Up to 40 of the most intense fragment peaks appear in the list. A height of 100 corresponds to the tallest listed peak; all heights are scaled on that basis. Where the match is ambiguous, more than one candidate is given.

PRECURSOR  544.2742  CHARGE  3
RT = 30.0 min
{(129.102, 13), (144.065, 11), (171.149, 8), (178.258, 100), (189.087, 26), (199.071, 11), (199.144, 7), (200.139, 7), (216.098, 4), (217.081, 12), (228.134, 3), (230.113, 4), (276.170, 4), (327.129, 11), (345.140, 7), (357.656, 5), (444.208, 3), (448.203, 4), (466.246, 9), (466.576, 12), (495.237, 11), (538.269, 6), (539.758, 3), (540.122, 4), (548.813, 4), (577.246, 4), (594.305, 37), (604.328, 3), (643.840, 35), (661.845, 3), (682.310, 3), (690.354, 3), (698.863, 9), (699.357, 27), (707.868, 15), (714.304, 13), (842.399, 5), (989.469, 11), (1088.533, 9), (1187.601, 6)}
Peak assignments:
int VV-CO: 171.149
a2: 189.087
b2-H2O: 199.071
int VV: 199.144
int QV-CO: 200.139
b2: 217.081
int QV: 228.134
int TQ: 230.113
int FK: 276.170
b3-H2O: 327.129
b3: 345.140
y6++: 357.656
b4: 444.208
y4: 448.203
y8++: 495.237
prec-H2O+++: 538.269
y5: 577.246
y10++: 594.305
y11++: 643.840
y12-H2O++: 698.863
y12-NH3++: 699.357
y12++: 707.868
y6: 714.304
y7: 842.399
y8: 989.469
y9: 1088.533
y10: 1187.601
ID: DTQVVVFKHEKEDG (99%)
PTMs: none
Calculated mass: 1629.7999 Da
Mass error: +0.6 ppm
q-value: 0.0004
Taxon: Homo sapiens
Precursor neutral mass: 1629.801 Da

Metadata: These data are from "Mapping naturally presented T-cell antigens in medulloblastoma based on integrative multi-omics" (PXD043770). Origin (species): Homo sapiens. Sample conditions: material: brain tumor tissue; clinical group: medulloblastoma; extract: HLA class II immunoprecipitation (Tü39 and L243). The experiment did not involve protease digestion of the sample. Data were collected with HCD fragmentation on Orbitrap Fusion Lumos.